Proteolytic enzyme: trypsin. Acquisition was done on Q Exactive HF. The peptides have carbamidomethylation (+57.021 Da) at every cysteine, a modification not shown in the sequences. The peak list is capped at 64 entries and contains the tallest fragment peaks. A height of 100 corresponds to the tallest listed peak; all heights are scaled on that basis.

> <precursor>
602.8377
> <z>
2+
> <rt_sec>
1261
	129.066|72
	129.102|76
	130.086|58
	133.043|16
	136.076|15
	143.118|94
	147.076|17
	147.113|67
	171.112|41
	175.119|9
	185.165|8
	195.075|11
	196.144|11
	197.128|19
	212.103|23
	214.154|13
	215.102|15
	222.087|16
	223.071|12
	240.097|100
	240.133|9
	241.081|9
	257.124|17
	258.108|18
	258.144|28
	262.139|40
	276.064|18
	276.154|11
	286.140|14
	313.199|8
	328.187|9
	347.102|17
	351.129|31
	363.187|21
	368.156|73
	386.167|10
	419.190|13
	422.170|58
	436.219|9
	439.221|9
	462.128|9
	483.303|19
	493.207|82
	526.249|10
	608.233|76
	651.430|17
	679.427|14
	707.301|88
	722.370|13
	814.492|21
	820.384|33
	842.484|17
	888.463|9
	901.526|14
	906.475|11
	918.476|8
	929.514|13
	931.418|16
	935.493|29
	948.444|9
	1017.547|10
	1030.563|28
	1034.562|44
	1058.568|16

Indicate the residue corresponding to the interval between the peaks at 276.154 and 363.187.
Taking the difference yields 87.033, in agreement with serine (S), residue mass 87.032.

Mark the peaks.
  147.113 y1 +K
  276.154 y2 +E
  363.187 y3 +S
  526.249 y4 +Y
  722.370 y6 +PV
  935.493 y8 +GR
  1034.562 y9 +V
  171.112 b2 +AV
  483.303 b5 +VGR
  679.427 b7 +PV
  842.484 b8 +Y
  929.514 b9 +S
  1058.568 b10 +E
  129.102 y1-18
  130.086 y1-17
  258.144 y2-18
  918.476 y8-17
  143.118 a2
  651.430 a7
  814.492 a8
  901.526 a9
  1030.563 a10
  313.199 internal-VGR
  136.076 imm. Y

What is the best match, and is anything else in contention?
AVVGRPVYSEK
Conf.: 99%
Competing matches: none
Probably mixed in: EQQIVDACDK (2+, m/z 603.28): b2 258.108, y2 262.139, b3 386.167, y3 422.170, y4 493.207, y5 608.233, y6 707.301, y7 820.384, y8 948.444